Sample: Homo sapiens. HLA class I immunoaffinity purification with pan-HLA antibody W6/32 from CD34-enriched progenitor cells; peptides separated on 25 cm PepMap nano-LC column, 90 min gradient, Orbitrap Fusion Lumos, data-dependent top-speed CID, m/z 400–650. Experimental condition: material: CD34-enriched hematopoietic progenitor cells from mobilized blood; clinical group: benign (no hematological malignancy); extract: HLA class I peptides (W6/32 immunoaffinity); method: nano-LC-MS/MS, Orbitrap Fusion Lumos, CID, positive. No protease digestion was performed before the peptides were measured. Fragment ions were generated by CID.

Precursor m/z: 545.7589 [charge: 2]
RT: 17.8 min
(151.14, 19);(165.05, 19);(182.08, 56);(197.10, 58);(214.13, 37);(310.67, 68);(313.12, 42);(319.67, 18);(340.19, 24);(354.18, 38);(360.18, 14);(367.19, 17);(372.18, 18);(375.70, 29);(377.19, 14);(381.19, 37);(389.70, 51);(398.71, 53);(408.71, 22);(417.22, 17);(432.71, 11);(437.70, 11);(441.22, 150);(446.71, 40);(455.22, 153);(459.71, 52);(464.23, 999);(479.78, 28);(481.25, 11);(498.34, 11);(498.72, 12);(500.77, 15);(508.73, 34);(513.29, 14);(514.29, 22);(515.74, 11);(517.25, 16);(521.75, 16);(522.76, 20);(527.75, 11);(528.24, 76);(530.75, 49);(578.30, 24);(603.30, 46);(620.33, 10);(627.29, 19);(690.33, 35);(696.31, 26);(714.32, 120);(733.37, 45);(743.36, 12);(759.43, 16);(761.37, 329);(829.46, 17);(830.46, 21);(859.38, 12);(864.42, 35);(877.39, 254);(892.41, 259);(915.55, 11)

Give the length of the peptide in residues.
It has 9 residues.

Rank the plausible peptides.
GRYSRSAMY
Conf.: high, 99%

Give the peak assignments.
182.08 is y1 | 313.12 is y2 | 627.29 is y5 | 714.32 is y6 | 877.39 is y7 | 517.25 is y8(2+) | 214.13 is b2 | 377.19 is b3 | 464.23 is b4 | 620.33 is b5 | 310.67 is b5(2+) | 354.18 is b6(2+) | 389.70 is b7(2+) | 455.22 is b8(2+) | 696.31 is y6-H2O | 859.38 is y7-H2O | 508.73 is y8-NH3(2+) | 197.10 is b2-NH3 | 603.30 is b5-NH3 | 690.33 is b6-NH3 | 761.37 is b7-NH3 | 381.19 is b7-NH3(2+) | 892.41 is b8-NH3 | 446.71 is b8-NH3(2+)

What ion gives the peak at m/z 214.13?
The identity of the m/z 214.13 peak is b2: the first 2 residues (GR), charge 1+.